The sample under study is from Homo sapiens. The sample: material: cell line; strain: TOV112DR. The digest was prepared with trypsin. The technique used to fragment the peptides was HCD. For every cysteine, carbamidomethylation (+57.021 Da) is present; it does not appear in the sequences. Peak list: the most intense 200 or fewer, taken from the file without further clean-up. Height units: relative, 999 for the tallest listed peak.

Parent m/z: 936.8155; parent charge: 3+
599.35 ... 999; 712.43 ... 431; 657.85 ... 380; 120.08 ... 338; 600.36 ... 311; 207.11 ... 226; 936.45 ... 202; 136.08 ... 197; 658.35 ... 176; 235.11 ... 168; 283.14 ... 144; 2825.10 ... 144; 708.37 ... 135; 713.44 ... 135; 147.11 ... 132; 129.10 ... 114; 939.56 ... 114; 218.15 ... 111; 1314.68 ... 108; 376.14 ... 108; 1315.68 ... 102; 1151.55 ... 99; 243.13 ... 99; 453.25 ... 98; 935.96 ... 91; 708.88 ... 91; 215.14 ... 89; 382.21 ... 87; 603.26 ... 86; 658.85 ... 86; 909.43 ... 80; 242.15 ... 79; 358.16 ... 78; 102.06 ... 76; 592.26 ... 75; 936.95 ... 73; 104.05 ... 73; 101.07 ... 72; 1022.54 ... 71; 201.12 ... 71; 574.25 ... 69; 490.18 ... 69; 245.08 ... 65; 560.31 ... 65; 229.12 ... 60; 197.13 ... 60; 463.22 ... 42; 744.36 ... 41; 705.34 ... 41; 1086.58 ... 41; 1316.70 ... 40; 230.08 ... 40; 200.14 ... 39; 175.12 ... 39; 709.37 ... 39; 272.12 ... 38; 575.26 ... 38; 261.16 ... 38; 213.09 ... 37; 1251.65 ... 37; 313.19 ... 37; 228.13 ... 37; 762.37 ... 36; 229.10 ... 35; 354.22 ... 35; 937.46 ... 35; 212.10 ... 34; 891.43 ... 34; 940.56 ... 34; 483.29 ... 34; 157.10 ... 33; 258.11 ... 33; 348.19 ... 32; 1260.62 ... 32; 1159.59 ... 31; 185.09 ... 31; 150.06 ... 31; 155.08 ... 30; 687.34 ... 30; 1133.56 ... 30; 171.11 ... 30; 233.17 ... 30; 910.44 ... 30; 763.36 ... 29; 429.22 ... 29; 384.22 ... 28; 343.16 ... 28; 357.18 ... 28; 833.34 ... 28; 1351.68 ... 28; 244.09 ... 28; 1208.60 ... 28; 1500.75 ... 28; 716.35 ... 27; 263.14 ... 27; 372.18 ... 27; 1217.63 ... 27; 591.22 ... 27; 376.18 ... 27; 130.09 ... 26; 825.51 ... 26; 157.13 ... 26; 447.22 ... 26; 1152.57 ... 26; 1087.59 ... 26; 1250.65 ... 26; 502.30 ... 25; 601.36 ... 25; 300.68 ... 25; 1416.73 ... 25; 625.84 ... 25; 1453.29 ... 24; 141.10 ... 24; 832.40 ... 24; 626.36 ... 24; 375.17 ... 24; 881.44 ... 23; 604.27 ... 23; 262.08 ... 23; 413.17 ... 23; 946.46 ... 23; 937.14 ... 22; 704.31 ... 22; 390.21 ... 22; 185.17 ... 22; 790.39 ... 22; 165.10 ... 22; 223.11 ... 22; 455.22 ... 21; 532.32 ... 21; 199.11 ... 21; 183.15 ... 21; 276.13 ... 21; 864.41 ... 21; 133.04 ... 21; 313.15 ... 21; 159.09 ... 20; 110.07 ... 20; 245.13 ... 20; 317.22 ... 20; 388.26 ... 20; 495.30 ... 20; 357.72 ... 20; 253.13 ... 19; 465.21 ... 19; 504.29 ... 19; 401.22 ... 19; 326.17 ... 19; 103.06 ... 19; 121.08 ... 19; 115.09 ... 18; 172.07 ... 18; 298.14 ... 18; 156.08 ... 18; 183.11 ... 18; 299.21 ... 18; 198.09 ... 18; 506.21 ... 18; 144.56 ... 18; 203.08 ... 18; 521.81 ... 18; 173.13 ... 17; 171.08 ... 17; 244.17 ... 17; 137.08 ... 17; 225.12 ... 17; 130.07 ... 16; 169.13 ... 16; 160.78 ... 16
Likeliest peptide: SFLDELGFLEIETPMM(+15.99)NIIPGGAVAK 95%; SFLDELGFLEIETPM(+15.99)MNIIPGGAVAK 5%
Explained intensity: 68% | Backbone bonds with an ion: 22 of 25 | Species: Homo sapiens | Measured neutral mass: 2807.425 Da
Peak identities (best match):
  147.11 y1
  218.15 y2
  317.22 y3
  388.26 y4
  502.30 y6
  599.35 y7
  712.43 y8
  825.51 y9
  939.56 y10
  1086.58 y11
  1217.63 y12
  1314.68 y13
  657.85 y13++
  708.37 y14++
  235.11 b2
  348.19 b3
  463.22 b4
  592.26 b5
  705.34 b6
  762.37 b7
  909.43 b8
  1022.54 b9
  1151.55 b10
  129.10 y1-H2O
  130.09 y1-NH3
  200.14 y2-H2O
  201.12 y2-NH3
  299.21 y3-H2O
  243.13 y6-NH3++
  574.25 b5-H2O
  687.34 b6-H2O
  744.36 b7-H2O
  891.43 b8-H2O
  1133.56 b10-H2O
  207.11 a2
  881.44 a8
  155.08 int. PG
  171.11 int. LG
  199.11 int. TP
  212.10 int. PGG
  228.13 int. NI
  229.10 int. PM
  229.12 int. LD
  233.17 int. FL-CO
  242.15 int. AVA
  245.08 int. DE
  261.16 int. FL
  262.08 int. M(+15.99)N
  283.14 int. PGGA
  358.16 int. LDE
  375.17 int. M(+15.99)NI
  376.14 int. PMM(+15.99)
  376.18 int. FLD
  382.21 int. PGGAV
  447.22 int. ELGF
  453.25 int. PGGAVA
  490.18 int. PMM(+15.99)N
  506.21 int. MM(+15.99)NI
  603.26 int. PMM(+15.99)NI
  716.35 int. PMM(+15.99)NII
  102.06 imm. E
  104.05 imm. M
  120.08 imm. F
  121.08 imm. F iso1
  600.36 y7 iso1
  601.36 y7 iso2
  604.27 int. PMM(+15.99)NI iso1
  658.35 y13++ iso1
  708.88 y14++ iso1
  713.44 y8 iso1
  940.56 y10 iso1
  1087.59 y11 iso1
  1315.68 y13 iso1